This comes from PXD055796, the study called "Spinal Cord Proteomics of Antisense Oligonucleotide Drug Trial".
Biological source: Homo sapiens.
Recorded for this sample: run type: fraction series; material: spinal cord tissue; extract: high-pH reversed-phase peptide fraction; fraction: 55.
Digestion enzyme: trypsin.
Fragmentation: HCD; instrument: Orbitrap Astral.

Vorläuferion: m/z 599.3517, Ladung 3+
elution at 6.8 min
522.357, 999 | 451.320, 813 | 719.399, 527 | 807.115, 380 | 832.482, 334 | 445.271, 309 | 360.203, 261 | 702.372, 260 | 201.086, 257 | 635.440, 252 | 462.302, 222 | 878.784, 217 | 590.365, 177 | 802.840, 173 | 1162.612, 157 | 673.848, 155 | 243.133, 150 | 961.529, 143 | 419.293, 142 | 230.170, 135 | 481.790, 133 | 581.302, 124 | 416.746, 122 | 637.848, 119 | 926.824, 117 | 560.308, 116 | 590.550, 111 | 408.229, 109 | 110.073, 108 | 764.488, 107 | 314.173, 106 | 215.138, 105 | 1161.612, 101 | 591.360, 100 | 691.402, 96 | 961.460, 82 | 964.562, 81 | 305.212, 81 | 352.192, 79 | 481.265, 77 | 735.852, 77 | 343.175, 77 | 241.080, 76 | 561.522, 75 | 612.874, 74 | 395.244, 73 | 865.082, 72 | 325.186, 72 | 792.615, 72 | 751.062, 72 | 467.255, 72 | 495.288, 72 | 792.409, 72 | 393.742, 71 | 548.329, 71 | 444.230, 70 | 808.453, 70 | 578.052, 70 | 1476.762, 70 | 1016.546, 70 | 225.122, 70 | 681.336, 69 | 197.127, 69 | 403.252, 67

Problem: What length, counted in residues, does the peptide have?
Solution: 10 residues.

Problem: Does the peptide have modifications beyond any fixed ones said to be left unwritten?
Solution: Yes, a TMTpro tag on the N-terminus, citrullination on R1 and a TMTpro tag on K10.

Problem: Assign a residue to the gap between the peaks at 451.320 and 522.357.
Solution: Subtraction gives 71.037, which matches the residue mass of alanine (A) (71.037).

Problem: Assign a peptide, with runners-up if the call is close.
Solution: [TMTpro]-R[Deamidated]QELEAELAK[TMTpro]
Match probability: 90%

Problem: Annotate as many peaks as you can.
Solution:
522.36	y2
451.32	y1
719.40	b3
832.48	b4
360.20	b3(2+)
702.37	b3-NH3
201.09	int(EA)
635.44	y3
462.30	b1
590.37	b2
243.13	int(EL)
961.53	b5
581.30	b7(2+)
416.75	b4(2+)
637.85	b8(2+)
408.23	b4-NH3(2+)
764.49	y4
314.17	int(LEA)
215.14	int(EL-CO)
1161.61	b7
691.40	a3
964.56	y6
305.21	cleaved tag
481.27	b5(2+)
225.12	int(EL-H2O)

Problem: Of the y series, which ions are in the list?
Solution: y1, y2, y3, y4 and y6.

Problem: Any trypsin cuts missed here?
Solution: No, none.

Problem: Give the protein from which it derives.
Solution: Plectin (PLEC, Q15149), residues 1887 to 1896.